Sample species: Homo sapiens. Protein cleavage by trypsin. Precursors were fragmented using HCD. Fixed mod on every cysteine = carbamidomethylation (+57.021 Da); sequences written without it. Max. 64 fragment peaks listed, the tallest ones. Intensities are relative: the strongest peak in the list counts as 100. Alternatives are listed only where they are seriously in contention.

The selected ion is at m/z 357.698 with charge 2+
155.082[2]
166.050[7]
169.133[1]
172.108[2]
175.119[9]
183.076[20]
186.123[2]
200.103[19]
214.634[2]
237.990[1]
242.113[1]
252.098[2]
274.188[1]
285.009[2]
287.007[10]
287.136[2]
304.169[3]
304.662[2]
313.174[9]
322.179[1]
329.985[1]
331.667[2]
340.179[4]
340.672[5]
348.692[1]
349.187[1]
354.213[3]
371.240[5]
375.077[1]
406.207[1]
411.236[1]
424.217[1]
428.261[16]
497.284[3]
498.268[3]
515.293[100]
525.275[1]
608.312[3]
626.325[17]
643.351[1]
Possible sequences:
- AQSGPVR (99%)
Chemical formula: C29H51N11O10; Matched intensity: 82%; Backbone bonds with an ion: 6 of 6; Organism: Homo sapiens; Neutral mass: 713.381 Da
Peaks accounted for: 155.082 = internal GP, 172.108 = a2, 175.119 = y1, 183.076 = b2-17, 200.103 = b2, 214.634 = y4^2, 242.113 = internal SGP, 274.188 = y2, 287.136 = b3, 313.174 = y6-18^2, 322.179 = y6^2, 348.692 = precursor-18^2, 349.187 = precursor-17^2, 354.213 = y3-17, 371.240 = y3, 411.236 = y4-17, 428.261 = y4, 497.284 = y5-18, 498.268 = y5-17, 515.293 = y5, 626.325 = y6-17, 643.351 = y6